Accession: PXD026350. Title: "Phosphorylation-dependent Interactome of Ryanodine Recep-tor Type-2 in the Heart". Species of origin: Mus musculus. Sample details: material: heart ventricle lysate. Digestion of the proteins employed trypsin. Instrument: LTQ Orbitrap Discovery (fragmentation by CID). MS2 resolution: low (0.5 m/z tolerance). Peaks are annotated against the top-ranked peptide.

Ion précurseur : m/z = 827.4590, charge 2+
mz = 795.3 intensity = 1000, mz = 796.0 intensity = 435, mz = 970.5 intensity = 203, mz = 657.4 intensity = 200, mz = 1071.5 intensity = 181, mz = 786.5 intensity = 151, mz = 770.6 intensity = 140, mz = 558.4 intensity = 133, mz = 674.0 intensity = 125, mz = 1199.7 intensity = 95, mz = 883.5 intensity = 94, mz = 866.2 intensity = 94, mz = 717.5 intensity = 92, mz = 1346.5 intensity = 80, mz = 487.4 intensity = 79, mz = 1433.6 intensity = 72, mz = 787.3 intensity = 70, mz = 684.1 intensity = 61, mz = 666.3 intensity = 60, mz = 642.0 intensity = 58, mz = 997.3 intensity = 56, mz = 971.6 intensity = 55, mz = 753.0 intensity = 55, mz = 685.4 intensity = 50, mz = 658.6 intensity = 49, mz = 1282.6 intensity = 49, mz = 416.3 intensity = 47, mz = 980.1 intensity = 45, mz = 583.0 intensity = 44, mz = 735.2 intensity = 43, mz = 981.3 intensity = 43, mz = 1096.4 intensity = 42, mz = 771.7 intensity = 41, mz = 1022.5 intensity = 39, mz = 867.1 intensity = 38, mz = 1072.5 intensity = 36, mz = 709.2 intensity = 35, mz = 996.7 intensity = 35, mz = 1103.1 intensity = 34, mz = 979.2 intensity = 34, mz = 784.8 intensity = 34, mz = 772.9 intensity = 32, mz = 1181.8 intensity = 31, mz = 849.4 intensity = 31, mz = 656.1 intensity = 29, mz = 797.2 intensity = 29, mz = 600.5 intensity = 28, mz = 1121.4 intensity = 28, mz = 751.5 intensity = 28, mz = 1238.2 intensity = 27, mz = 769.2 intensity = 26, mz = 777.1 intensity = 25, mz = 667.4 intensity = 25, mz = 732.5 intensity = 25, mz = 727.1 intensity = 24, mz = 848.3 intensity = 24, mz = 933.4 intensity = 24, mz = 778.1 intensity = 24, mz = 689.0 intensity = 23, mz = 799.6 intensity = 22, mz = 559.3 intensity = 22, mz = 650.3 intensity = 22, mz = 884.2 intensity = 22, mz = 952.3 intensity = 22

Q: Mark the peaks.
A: {"y3 +LKR": 416.3, "y4 +A": 487.4, "y5 +A": 558.4, "y6 +V": 657.4, "y7 +I": 770.6, "y8 +L": 883.5, "y9 +S": 970.5, "y10 +T": 1071.5, "y11 +Q": 1199.7, "y12 +M(ox)": 1346.5, "y12++": 674.0, "y13 +S": 1433.6, "y13++": 717.5, "b5": 684.1, "b8 +SLI": 997.3, "b9 +V": 1096.4, "b6-H2O": 753.0, "b7-H2O": 866.2, "a5": 656.1, "y5 iso1": 559.3, "y6 iso1": 658.6, "y7 iso1": 771.7, "y9 iso1": 971.6, "y10 iso1": 1072.5}

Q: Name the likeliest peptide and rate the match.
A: (cam)-YSM(ox)QTSLIVAALKR
Chance of being right: 85%

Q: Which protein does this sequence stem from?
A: Ryanodine receptor 2 (Ryr2, E9Q401), residues 3458 to 3471.